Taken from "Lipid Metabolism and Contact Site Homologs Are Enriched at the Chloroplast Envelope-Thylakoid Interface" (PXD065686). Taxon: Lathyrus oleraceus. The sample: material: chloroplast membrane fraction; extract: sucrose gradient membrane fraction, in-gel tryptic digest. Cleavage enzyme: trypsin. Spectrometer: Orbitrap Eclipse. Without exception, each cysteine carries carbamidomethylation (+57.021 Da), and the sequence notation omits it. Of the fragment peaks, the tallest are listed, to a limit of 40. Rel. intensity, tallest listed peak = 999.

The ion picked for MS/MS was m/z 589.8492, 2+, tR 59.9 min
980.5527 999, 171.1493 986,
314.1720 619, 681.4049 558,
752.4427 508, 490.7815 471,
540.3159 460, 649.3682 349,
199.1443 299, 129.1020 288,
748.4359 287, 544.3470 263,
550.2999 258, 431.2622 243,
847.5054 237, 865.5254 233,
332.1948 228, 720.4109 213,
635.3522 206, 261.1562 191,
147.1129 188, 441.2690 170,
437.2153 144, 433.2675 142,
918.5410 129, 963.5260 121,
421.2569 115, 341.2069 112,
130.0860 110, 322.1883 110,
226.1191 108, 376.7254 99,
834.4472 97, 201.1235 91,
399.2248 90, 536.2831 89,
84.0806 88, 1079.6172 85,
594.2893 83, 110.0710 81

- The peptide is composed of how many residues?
  It contains 11 residues.

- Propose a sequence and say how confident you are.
  VVDLAHLVANK
P(correct): 99%

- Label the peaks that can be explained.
  * 147.1129 = y1
* 261.1562 = y2
* 332.1948 = y3
* 431.2622 = y4
* 544.3470 = y5
* 681.4049 = y6
* 341.2069 = y6++
* 752.4427 = y7
* 376.7254 = y7++
* 865.5254 = y8
* 433.2675 = y8++
* 980.5527 = y9
* 490.7815 = y9++
* 1079.6172 = y10
* 540.3159 = y10++
* 199.1443 = b2
* 314.1720 = b3
* 635.3522 = b6
* 748.4359 = b7
* 847.5054 = b8
* 918.5410 = b9
* 129.1020 = y1-H2O
* 130.0860 = y1-NH3
* 963.5260 = y9-NH3
* 171.1493 = a2
* 322.1883 = int LAH
* 399.2248 = int VDLA
* 421.2569 = int AHLV
* 437.2153 = int DLAH
* 84.0806 = imm K-NH3
* 110.0710 = imm H

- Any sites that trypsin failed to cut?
  Missed cleavages: none.

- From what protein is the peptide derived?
  Glyceraldehyde-3-phosphate dehydrogenase B, chloroplastic (GAPB, P12859, Pisum sativum), residues 411 to 421 (shared; other genes: 1).

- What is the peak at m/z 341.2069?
  That peak, m/z 341.2069, is y6++: the last 6 residues (HLVANK), charge 2+.